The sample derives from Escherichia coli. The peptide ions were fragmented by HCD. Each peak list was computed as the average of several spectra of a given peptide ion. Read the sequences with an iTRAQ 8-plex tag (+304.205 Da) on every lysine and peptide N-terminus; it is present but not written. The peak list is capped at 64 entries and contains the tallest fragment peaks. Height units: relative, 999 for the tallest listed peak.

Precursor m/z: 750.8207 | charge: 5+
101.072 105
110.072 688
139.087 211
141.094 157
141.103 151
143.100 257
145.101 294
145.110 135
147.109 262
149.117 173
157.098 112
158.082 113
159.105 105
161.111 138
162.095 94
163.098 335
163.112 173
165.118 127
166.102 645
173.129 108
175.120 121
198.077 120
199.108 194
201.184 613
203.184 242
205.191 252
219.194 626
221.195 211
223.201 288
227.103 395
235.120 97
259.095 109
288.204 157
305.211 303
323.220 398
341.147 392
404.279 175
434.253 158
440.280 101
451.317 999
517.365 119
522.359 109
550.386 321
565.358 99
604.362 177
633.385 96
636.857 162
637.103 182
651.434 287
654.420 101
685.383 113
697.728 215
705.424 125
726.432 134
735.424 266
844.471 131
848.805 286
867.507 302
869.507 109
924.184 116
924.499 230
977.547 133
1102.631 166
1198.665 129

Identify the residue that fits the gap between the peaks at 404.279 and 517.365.
Difference 113.086, in line with leucine or isoleucine (L/I) (residue mass 113.084).

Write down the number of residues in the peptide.
Length: 25 residues.

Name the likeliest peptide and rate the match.
VLHHADKPNLYHGLPENPEISETVK, 0.99

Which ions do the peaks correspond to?
110.072 (H immonium) | 305.211 (intact tag) | 341.147 (internal-PEN) | 404.279 (b1) | 434.253 (y5++) | 451.317 (y1) | 517.365 (b2) | 550.386 (y2) | 651.434 (y3) | 654.420 (b3) | 697.728 (b13+++) | 705.424 (b7++) | 735.424 (b14+++) | 848.805 (b17+++) | 867.507 (y5) | 977.547 (b6) | 1102.631 (b14++)

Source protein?
Formate dehydrogenase-O iron-sulfur subunit (fdoH, P0AAJ5), residues 227 to 251.

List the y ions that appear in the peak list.
y1, y2, y3 and y5.

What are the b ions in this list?
b1, b2, b3, b6, b7, b13, b14 and b17.